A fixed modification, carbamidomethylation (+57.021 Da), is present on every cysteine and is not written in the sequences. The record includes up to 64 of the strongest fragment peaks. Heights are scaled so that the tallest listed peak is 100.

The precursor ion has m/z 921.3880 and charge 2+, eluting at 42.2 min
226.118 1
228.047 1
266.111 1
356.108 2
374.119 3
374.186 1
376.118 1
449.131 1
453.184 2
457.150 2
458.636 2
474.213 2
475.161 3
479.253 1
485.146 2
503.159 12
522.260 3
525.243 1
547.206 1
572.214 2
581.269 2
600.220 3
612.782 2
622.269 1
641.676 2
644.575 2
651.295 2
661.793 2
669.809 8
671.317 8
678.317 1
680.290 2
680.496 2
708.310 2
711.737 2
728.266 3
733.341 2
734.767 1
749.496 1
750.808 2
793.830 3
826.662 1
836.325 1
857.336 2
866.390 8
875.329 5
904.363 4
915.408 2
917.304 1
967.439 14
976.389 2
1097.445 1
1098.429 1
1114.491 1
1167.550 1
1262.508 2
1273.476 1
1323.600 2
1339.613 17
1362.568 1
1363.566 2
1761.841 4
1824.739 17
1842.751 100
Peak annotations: 356.11 [b3-H2O+], 374.12 [b3+], 475.16 [a4+], 485.15 [b4-H2O+], 503.16 [b4+], 522.26 [y4+], 572.21 [a5+], 600.22 [b5+], 612.78 [y11-H2O++], 651.30 [y5+], 661.79 [y12-NH3++], 708.31 [y6+], 728.27 [b6+], 857.34 [b7-H2O+], 866.39 [y8+], 875.33 [b7+], 967.44 [y9+], 976.39 [b8+], 1114.49 [y10+], 1339.61 [y12+]
Possible sequences: {"EEDEPQFTSAGENFNK": "90%"}
Modified residues: none
Formula: C78H112N20O32
Calculated mass: 1840.7752 Da
Mass error: -7.4 ppm
Explained intensity: 30%
Bond coverage: 9 of 15
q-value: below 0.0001
Protein: Cytosol aminopeptidase (LAP3, P00727)
Residues: 46-61
Species: Bos taurus
Precursor neutral mass: 1840.761 Da

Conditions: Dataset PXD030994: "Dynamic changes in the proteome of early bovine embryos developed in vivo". Organism(s): Bos taurus. Sample details: strain: Holstein (donor dams); material: pooled embryos; setting: developed in vivo; time: blastocyst. Digestion protease: trypsin. Instrument | timsTOF Pro.